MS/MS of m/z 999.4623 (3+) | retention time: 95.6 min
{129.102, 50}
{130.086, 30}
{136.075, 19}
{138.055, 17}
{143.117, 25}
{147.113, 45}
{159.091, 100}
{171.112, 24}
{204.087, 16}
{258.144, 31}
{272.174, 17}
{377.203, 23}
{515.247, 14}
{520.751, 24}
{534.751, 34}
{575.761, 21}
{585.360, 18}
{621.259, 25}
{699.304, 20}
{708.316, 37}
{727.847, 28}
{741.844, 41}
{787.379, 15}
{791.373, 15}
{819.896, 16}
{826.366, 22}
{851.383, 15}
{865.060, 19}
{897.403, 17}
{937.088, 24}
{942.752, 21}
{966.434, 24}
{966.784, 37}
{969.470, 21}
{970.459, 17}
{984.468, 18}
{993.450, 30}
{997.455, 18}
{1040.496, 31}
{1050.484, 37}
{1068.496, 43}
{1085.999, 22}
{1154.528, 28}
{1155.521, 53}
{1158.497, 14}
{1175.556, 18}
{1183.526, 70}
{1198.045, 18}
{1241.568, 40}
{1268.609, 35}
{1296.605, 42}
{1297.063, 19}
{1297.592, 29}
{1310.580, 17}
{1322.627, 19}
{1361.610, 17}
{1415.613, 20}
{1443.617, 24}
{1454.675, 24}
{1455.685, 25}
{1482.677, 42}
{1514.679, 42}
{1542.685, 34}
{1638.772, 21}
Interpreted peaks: 147.113 [y1], 377.203 [y3], 997.455 [y8], 1068.496 [y9], 534.751 [y9²⁺], 1183.526 [y10], 1296.605 [y11], 1482.677 [y12], 741.844 [y12²⁺], 791.373 [y13²⁺], 1638.772 [y14], 819.896 [y14²⁺], 1050.484 [y18²⁺], 1085.999 [y19²⁺], 1154.528 [y20²⁺], 1198.045 [y21²⁺], 1241.568 [y22²⁺], 942.752 [y25³⁺], 966.434 [y26³⁺], 171.112 [b2], 258.144 [b3], 515.247 [b5], 826.366 [b8], 897.403 [b9], 1158.497 [b11], 1415.613 [b14], 708.316 [b14²⁺], 1514.679 [b15], 1310.580 [b24²⁺], 129.102 [y1-H2O], 130.086 [y1-NH3], 1297.063 [y23-NH3²⁺], 1361.610 [y24-NH3²⁺], 621.259 [b12-H2O²⁺], 699.304 [b14-H2O²⁺], 1155.521 [b22-H2O²⁺], 143.117 [a2], 993.450 [prec-H2O³⁺], 136.075 [immonium Y], 159.091 [immonium W]
First choice: VASEQSSHATC(cam)TVGVWIDAGS(fo)RYETEK
Match probability: 0.80

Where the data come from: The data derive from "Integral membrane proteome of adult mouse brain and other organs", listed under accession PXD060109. This sample is of Mus musculus origin. Conditions of this sample: genotype: wild type; material: heart; extract: integral membrane fraction (carbonate-extracted); time: adult. Proteolysis was carried out with trypsin.